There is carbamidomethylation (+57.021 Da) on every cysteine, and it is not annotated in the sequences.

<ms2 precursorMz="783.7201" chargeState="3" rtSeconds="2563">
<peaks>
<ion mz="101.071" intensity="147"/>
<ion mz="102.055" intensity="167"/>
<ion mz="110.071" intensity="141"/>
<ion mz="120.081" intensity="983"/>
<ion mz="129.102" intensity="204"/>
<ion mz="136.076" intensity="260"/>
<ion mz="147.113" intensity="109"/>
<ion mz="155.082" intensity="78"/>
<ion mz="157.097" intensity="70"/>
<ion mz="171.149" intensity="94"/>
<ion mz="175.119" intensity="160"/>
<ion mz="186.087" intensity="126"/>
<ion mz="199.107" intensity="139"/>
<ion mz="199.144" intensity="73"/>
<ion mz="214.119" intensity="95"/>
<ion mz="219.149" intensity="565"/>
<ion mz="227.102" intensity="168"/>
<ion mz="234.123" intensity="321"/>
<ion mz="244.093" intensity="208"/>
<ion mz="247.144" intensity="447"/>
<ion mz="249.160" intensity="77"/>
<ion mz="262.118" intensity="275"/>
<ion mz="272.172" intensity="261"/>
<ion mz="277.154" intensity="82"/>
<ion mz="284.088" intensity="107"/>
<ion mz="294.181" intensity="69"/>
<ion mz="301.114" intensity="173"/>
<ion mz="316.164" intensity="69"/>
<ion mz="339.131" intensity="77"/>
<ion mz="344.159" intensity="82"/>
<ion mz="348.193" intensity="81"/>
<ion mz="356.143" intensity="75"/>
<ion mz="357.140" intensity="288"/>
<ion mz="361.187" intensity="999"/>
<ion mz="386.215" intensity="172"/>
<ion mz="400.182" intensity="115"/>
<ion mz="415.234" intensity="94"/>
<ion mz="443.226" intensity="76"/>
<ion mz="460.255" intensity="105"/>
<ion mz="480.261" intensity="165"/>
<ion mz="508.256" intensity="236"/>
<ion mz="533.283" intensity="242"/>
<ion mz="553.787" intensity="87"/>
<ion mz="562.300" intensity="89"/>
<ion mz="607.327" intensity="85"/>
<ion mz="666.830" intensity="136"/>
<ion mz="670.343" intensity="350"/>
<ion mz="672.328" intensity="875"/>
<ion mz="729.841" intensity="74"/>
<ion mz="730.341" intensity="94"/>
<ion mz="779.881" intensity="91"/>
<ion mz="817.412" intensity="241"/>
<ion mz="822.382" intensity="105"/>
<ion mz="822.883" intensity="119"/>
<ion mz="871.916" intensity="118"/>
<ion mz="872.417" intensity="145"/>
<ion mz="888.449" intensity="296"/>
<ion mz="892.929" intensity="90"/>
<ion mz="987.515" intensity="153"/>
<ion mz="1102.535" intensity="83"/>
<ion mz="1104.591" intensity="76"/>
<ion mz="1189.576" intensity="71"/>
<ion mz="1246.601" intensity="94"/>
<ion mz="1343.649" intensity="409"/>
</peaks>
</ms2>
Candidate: FVNFVVGQDPGSDVAFHFNPR
How sure: 99%
Modified residues: none
Calculated monoisotopic mass: 2348.1338 Da
Error: +2.0 ppm
Share of listed intensity explained: 82%
Bond coverage: 18 of 20
Source protein: Galectin-4 (LGALS4, P56470)
Position in protein: 47-67
Matched peaks: 361.187 (b3) | 120.081 (imm(F)) | 672.328 (y12^2) | 219.149 (a2) | 247.144 (b2) | 1343.649 (y12) | 670.343 (y5) | 234.123 (internal NF-28) | 888.449 (y7) | 357.140 (internal DPGS) | 262.118 (internal NF) | 272.172 (y2) | 533.283 (y4) | 817.412 (y6) | 508.256 (b4) | 244.093 (internal QD) | 129.102 (internal VG-28) | 301.114 (internal GQD) | 386.215 (y3) | 480.261 (a4) | 175.119 (y1) | 987.515 (y8) | 101.071 (imm(Q)) | 872.417 (y16^2+i) | 110.071 (imm(H)) | 186.087 (internal GQ) | 822.883 (y15^2+i) | 871.916 (y16^2) | 400.182 (internal VGQD) | 822.382 (y15^2) | 460.255 (internal VNFV) | 214.119 (internal VN) | 1246.601 (y11) | 171.149 (internal VV-28) | 730.341 (y13^2+i) | 607.327 (b5) | 1102.535 (y9) | 344.159 (b3-17) | 155.082 (internal PG) | 729.841 (y13^2) | 199.144 (internal VV) | 1189.576 (y10) | 157.097 (internal VG)

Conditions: In terms of species, the sample is from Homo sapiens. The sample: run type: fraction series; strain: MHCC97H; material: cells; health: hepatocellular carcinoma; method: Q Exactive, data-dependent LC-MS/MS. Ion dissociation was performed by HCD.